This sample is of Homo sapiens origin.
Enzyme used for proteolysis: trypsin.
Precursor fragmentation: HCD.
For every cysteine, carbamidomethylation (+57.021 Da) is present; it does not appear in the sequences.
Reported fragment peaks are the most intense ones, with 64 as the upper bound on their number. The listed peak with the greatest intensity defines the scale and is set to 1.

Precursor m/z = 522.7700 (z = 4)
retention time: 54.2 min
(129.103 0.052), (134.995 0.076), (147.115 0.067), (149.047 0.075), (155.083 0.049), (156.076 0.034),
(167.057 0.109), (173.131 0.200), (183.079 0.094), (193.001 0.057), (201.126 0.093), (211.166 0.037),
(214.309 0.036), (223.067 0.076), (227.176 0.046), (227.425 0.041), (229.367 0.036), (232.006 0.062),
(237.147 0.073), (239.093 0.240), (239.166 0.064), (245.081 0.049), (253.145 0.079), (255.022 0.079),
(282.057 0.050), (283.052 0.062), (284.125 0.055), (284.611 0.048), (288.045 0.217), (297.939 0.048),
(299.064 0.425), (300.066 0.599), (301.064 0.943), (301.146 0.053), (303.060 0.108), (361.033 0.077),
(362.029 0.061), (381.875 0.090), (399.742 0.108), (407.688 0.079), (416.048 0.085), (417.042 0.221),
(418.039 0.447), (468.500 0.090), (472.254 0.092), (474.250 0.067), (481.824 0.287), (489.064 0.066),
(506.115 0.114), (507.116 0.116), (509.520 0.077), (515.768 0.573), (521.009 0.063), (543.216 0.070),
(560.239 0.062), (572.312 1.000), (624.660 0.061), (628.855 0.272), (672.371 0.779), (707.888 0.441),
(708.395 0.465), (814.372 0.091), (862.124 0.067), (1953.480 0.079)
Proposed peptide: QATDGSLASILSSLSHDEKK via the M+1 peak [moderate]; or Q[Deamidated]ATDGSLASILSSLSHDEKK [very weak]
Protein: NADPH oxidase 1 (NOX1, Q9Y5S8) | Species: Homo sapiens | Precursor neutral mass: 2087.051 Da (M+1 peak)
Fragment assignments (best match): y1+ 147.115, y8++ 472.254, y9++ 515.768, y10++ 572.312, y10+++ 381.875, y11++ 628.855, y12++ 672.371, y13++ 707.888, b6+ 560.239, y1-H2O+ 129.103, b2-NH3+ 183.079, b3-NH3+ 284.125, b6-NH3+ 543.216, b9-NH3+ 814.372, y13++ isotope 708.395